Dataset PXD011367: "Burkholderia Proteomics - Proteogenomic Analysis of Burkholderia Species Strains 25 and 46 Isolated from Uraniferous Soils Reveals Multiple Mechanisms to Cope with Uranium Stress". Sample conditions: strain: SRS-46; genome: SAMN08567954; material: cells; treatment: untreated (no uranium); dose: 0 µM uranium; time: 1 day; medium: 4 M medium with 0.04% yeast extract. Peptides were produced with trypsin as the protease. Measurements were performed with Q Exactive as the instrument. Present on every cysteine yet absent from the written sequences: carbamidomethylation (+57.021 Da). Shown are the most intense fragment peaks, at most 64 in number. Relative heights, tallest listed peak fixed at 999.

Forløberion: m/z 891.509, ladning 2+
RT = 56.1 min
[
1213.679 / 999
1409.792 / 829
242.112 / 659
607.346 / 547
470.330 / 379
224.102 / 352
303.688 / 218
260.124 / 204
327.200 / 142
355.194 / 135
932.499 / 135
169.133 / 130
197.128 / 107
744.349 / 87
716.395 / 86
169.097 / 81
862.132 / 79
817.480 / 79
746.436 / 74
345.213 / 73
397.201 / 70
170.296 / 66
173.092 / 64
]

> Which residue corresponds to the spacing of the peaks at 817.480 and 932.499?
The gap comes to 115.019. The residue that fits is aspartate (D), residue mass 115.027.

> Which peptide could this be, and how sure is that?
ATSLPVPALDAFEPLLK
Match confidence: secure

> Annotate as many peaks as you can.
1213.679 y11 | 1409.792 y13 | 242.112 b3-H2O | 607.346 y11^2 | 470.330 y4 | 260.124 b3 | 355.194 b4-H2O | 932.499 y8 | 169.133 int PV-CO | 197.128 int PV | 169.097 int PA | 817.480 y7 | 746.436 y6 | 173.092 b2

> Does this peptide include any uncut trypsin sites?
There are none.

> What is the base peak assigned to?
Identity of m/z 1213.679: y11 - the last 11 residues (PALDAFEPLLK), charge 1+.